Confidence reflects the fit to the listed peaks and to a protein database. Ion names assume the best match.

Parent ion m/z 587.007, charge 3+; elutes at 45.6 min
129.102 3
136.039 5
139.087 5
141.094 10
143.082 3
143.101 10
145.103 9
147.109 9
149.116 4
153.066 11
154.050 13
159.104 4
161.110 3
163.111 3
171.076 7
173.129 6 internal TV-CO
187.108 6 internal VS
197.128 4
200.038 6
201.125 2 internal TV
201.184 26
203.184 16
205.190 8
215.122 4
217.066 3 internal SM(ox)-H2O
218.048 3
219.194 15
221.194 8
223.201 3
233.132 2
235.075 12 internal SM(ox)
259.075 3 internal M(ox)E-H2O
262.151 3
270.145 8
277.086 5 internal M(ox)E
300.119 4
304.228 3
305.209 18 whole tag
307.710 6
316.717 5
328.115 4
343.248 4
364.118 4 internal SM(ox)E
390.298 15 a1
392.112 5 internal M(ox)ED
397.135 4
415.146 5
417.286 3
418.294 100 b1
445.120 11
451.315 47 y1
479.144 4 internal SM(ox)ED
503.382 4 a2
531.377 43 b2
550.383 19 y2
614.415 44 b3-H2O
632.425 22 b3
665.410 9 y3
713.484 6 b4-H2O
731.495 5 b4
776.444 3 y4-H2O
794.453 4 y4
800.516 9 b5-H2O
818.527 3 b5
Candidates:
* (itraq8)-IITVSM(ox)EDVK(itraq8), 99%
Mods: an iTRAQ 8-plex tag on the N-terminus, oxidation on M6 and an iTRAQ 8-plex tag on K10
Matched intensity: 62%
Bonds covered: 9 of 9
Protein: tRNA (cytosine(34)-C(5))-methyltransferase (Nsun2, D4A3S8)
Measured neutral mass: 1757.999 Da

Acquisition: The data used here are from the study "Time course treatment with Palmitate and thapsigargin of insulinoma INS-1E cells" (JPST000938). The sample was taken from Rattus rattus. Conditions of this sample: material: INS-1E insulinoma cells; strain: INS-1E. The protease used was trypsin. The instrument was LTQ Orbitrap Velos, and the fragmentation method was HCD.